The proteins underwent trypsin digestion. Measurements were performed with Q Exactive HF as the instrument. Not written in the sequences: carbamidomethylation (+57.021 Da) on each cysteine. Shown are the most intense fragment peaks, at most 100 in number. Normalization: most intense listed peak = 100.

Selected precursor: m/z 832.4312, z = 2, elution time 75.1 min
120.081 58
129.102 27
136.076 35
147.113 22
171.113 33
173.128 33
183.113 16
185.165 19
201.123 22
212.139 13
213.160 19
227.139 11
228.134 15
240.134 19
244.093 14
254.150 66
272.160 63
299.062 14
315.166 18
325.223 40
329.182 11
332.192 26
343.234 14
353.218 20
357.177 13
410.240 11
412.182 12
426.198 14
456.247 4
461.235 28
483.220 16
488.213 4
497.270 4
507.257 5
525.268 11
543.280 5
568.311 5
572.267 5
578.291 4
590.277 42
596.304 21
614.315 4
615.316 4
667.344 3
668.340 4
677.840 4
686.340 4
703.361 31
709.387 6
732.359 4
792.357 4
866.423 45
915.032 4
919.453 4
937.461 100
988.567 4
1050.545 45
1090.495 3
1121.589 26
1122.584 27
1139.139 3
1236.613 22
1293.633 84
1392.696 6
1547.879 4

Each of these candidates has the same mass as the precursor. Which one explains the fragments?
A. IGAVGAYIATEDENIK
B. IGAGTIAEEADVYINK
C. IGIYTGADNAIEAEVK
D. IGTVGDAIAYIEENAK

D
The matched b and y ions number 3 for A, 2 for B, 2 for C and 16 for D.

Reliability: near certain, 99%
Assigned peaks: 129.102 [y1-H2O], 136.076 [imm. Y], 147.113 [y1], 171.113 [b2], 201.123 [y2-NH3], 244.093 [EN internal], 254.150 [b3-H2O], 272.160 [b3], 315.166 [y3-NH3], 332.192 [y3], 353.218 [b4-H2O], 357.177 [GDAI internal], 410.240 [b5-H2O], 461.235 [y4], 525.268 [b6-H2O], 543.280 [b6], 572.267 [y5-H2O], 590.277 [y5], 596.304 [b7-H2O], 614.315 [b7], 686.340 [y6-NH3], 703.361 [y6], 709.387 [b8-H2O], 866.423 [y7], 919.453 [y8-H2O], 937.461 [y8], 1050.545 [y9], 1121.589 [y10], 1122.584 [y10 isotope], 1236.613 [y11], 1293.633 [y12], 1392.696 [y13]